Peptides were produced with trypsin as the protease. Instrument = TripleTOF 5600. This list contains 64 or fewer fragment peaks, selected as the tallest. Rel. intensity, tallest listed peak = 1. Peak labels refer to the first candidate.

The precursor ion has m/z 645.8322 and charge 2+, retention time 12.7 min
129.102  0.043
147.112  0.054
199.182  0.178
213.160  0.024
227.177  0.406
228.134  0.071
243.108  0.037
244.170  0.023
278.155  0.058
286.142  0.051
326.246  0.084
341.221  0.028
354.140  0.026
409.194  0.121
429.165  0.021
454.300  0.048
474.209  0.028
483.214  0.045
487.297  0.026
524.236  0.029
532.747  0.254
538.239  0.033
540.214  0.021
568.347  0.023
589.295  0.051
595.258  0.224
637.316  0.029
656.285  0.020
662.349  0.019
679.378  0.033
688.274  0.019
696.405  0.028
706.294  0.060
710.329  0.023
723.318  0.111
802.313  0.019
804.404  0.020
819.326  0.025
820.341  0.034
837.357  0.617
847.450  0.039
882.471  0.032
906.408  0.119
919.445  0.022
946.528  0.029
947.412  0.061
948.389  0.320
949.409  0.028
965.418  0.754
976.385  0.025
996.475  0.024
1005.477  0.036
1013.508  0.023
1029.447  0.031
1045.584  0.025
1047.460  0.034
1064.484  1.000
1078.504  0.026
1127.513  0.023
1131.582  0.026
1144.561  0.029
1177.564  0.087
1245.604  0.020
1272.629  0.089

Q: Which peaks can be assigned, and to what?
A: 147.112 is y1 +K, 278.155 is y2 +M, 409.194 is y3 +M, 538.239 is y4 +E, 595.258 is y5 +G, 723.318 is y6 +Q, 837.357 is y7 +N, 965.418 is y8 +Q, 483.214 is y8^2, 1064.484 is y9 +V, 532.747 is y9^2, 1177.564 is y10 +L, 589.295 is y10^2, 227.177 is b2 +LL, 326.246 is b3 +V, 454.300 is b4 +Q, 568.347 is b5 +N, 696.405 is b6 +Q, 882.471 is b8 +GE, 1013.508 is b9 +M, 1144.561 is b10 +M, 129.102 is y1-H2O, 706.294 is y6-NH3, 820.341 is y7-NH3, 947.412 is y8-H2O, 948.389 is y8-NH3, 474.209 is y8-H2O^2, 1047.460 is y9-NH3, 524.236 is y9-NH3^2, 679.378 is b6-NH3, 996.475 is b9-NH3, 1127.513 is b10-NH3, 199.182 is a2, 637.316 is precursor-NH3^2, 213.160 is internal-LV, 228.134 is internal-VQ, 243.108 is internal-QN, 341.221 is internal-LVQ

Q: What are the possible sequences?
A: LLVQNQGEMMK 99%

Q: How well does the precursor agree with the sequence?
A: The deviation from the calculated m/z of 645.8309 is +2.1 ppm.

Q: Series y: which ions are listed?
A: y1, y2, y3, y4, y5, y6, y7, y8, y9 and y10.

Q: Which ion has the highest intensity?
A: The peak at m/z 1064.484 belongs to y9, i.e. the last 9 residues (VQNQGEMMK), charge 1+.

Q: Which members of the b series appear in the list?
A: b2, b3, b4, b5, b6, b8, b9 and b10.